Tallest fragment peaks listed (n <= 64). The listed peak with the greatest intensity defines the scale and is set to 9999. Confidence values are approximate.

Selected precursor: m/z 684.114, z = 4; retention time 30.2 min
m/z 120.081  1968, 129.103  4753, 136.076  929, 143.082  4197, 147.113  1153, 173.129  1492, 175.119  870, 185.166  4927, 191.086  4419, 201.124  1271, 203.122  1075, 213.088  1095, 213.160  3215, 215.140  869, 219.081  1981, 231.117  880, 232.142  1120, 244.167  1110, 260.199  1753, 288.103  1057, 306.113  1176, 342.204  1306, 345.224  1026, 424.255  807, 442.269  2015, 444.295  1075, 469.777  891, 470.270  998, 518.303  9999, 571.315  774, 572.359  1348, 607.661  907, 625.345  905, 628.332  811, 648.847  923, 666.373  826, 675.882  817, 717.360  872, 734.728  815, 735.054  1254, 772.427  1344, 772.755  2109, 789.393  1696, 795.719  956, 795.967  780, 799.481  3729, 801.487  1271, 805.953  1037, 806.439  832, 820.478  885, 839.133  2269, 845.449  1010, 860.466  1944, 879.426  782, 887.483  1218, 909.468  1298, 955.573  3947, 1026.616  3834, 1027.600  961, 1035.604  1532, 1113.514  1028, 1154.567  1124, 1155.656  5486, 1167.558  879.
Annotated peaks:
y1 147.113
y2 260.199
y7 801.487
y8^2+ 469.777
y9 1035.604
y9^2+ 518.303
y11^2+ 625.345
y14^2+ 805.953
y15^2+ 887.483
y19^3+ 734.728
y20^3+ 772.427
y22^3+ 839.133
b2 219.081
b3 306.113
y1-H2O 129.103
b3-H2O 288.103
a2 191.086
immonium F 120.081
immonium Y 136.076
y20^3+ iso1 772.755
Leading candidate: SMSLLADNKYTFIVDPHANKVEIK
Assignment confidence: confident
Bonds covered: 12 of 23
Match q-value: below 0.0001
Source protein: Large ribosomal subunit protein uL23 (rplW, A0A1M6G810)
Residues: 17-40
Measured neutral mass: 2732.427 Da
Looks chimeric with: VIEAGVNLQVIGR/2 at m/z 684.41, with y1 175.119, b2 213.160, y2 232.142, b3 342.204, y3 345.224, y4 444.295, y5 572.359, y7 799.481, y9 955.573, y10 1026.616, y11 1155.656

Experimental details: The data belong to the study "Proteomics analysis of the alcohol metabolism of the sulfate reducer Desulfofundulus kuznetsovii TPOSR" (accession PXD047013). Taxon: Desulfofundulus sp. TPOSR. Cleaved with trypsin. Setup: Orbitrap Exploris 480, HCD.